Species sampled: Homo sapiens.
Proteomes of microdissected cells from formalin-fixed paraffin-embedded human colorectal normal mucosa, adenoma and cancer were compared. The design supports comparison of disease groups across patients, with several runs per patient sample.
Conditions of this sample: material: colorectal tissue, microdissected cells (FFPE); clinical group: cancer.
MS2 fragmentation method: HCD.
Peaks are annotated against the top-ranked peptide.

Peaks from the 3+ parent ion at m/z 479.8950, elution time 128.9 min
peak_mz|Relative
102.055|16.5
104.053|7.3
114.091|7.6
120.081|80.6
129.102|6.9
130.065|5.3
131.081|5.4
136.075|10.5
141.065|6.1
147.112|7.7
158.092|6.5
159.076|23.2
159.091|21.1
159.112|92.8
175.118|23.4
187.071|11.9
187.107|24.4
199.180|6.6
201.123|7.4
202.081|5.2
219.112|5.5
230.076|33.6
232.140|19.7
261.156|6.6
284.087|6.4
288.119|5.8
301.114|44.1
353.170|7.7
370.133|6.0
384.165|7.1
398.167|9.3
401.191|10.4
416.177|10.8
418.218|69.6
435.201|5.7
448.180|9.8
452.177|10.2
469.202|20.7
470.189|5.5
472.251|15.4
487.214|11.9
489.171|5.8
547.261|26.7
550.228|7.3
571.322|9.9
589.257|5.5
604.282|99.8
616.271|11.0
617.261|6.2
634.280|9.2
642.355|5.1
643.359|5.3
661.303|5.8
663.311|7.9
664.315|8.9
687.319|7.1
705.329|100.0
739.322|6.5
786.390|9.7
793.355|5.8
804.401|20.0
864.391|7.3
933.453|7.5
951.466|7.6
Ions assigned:
mz,ion
175.12,y1
232.14,y2
418.22,y3
547.26,y4
604.28,y5
705.33,y6
353.17,y6^2
804.40,y7
951.47,y8
187.11,b2
416.18,b4
487.21,b5
634.28,b6
158.09,y1-NH3
401.19,y3-NH3
687.32,y6-H2O
786.39,y7-H2O
933.45,y8-H2O
398.17,b4-H2O
469.20,b5-H2O
470.19,b5-NH3
616.27,b6-H2O
159.11,a2
131.08,internal TG-CO
141.07,internal TG-H2O
159.08,internal TG
187.07,internal DA
201.12,internal VT
202.08,internal ND-CO
219.11,internal AF
230.08,internal ND
288.12,internal TGE
301.11,internal NDA
448.18,internal NDAF
102.06,immonium E
120.08,immonium F
159.09,immonium W
Best match: SVNDAFVTGEWGR (almost certain, 99%)
PTMs: none
Chemical formula: C63H92N18O21
Calculated monoisotopic mass: 1436.6684 Da
Bonds covered: 10 of 12
Organism: Homo sapiens